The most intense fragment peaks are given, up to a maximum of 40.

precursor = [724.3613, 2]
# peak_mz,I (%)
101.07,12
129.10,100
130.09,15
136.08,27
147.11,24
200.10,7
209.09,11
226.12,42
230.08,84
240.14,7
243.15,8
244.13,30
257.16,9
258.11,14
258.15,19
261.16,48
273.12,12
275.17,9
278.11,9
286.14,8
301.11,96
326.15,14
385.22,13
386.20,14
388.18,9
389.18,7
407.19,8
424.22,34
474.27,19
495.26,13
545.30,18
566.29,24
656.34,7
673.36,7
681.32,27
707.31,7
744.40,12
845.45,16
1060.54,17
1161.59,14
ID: [Carbamyl]-DKTSQTAQAAQQK
Confidence: 0.85
Chemical formula: C57H98N20O24
Calculated mass: 1446.7063 Da
Intensity explained: 38%
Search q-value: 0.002
Neutral mass: 1446.708 Da
Identified fragments: 101.07 imm. Q, 129.10 y1-H2O, 130.09 y1-NH3, 147.11 y1, 257.16 y2-H2O, 258.15 y2-NH3, 275.17 y2, 385.22 y3-H2O, 386.20 y3-NH3, 388.18 b3, 474.27 y4, 545.30 y5, 656.34 y6-NH3, 673.36 y6, 744.40 y7, 845.45 y8, 1060.54 y10, 1161.59 y11

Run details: Sample origin: Arabidopsis thaliana. The study follows Arabidopsis seed germination over 72 hours, from dry seed through 24, 36, 48, 60 and 72 hours after imbibition. It focuses on the heat-stable proteome, including late embryogenesis abundant proteins, alongside primary metabolites. Three biological replicates per time point were used for proteomics. Enzymatic digestion was performed using trypsin. The instrument in this experiment was Q Exactive HF; ions were fragmented by HCD.